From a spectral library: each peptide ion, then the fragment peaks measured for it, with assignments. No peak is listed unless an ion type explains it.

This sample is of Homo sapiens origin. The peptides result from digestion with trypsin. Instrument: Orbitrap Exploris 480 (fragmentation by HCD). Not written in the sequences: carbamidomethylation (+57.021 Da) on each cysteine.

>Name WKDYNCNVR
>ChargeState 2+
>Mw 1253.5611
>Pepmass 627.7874
mass | Abund | Annotation
:-: | :-: | :-:
133.04 | 22 | immonium C(cam)
159.09 | 247 | immonium W
175.12 | 69 | y1+
298.16 | 262 | b2-NH3+
315.18 | 58 | b2+
413.18 | 24 | y6++
430.21 | 56 | b3+
526.24 | 47 | y8-NH3++
532.22 | 84 | b8-NH3++
534.75 | 309 | y8++
540.72 | 126 | b8++
548.26 | 54 | y4+
619.28 | 77 | parent-NH3++
662.31 | 118 | y5+
825.36 | 341 | y6+
922.38 | 13 | y7-H2O+
923.37 | 28 | y7-NH3+
940.39 | 999 | y7+
1051.47 | 16 | y8-NH3+
1068.49 | 113 | y8+
//
Confidence: very high

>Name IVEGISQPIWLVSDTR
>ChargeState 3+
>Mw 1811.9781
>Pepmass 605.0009
mass | Abund | Annotation
:-: | :-: | :-:
159.09 | 403 | immonium W
185.16 | 358 | a2+
213.16 | 258 | b2+
276.17 | 597 | y2+
478.23 | 297 | y4+
577.29 | 717 | y5+
690.37 | 612 | y6+
727.40 | 240 | b7+
850.46 | 197 | y15++
876.45 | 999 | y7+
1086.59 | 282 | y9+
//
Confidence: very high

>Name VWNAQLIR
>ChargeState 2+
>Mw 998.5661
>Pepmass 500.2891
mass | Abund | Annotation
:-: | :-: | :-:
159.09 | 144 | immonium W
175.12 | 83 | y1+
258.16 | 203 | a2+
286.15 | 170 | b2+
288.20 | 32 | y2+
301.13 | 30 | int WN
401.28 | 39 | y3+
442.24 | 91 | y7-NH3++
512.31 | 26 | y4-NH3+
529.34 | 84 | y4+
600.38 | 209 | y5+
714.42 | 999 | y6+
883.47 | 44 | y7-NH3+
900.50 | 187 | y7+
//
Confidence: very high